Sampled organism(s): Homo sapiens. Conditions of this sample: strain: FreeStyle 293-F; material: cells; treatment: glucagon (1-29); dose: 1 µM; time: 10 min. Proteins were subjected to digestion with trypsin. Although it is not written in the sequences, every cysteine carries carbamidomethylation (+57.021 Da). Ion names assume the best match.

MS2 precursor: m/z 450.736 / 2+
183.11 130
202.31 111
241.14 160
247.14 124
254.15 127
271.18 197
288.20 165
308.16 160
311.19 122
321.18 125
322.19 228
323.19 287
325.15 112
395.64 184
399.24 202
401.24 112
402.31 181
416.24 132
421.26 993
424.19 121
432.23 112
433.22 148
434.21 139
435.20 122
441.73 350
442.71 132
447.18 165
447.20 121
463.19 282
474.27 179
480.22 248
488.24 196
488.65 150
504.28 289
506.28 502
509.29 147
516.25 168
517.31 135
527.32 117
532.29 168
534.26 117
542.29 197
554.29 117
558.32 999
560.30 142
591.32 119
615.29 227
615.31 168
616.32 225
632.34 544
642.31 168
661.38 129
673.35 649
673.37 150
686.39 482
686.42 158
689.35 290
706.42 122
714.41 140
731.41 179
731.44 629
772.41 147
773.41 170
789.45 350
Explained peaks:
y2 +FR: 322.19
y3 +V: 421.26
y4 +H: 558.32
y5 +D: 673.35
y6 +V: 772.41
b4: 480.22
b3-H2O: 325.15
b4-NH3: 463.19
precursor-H2O++: 441.73
Proposed peptide: QVDHVFR, 99%
Modified residues: none | Calculated monoisotopic mass: 899.4613 Da | Share of listed intensity explained: 28% | Protein: RAD50-interacting protein 1 (RINT1, Q6NUQ1) | Protein positions: 610-616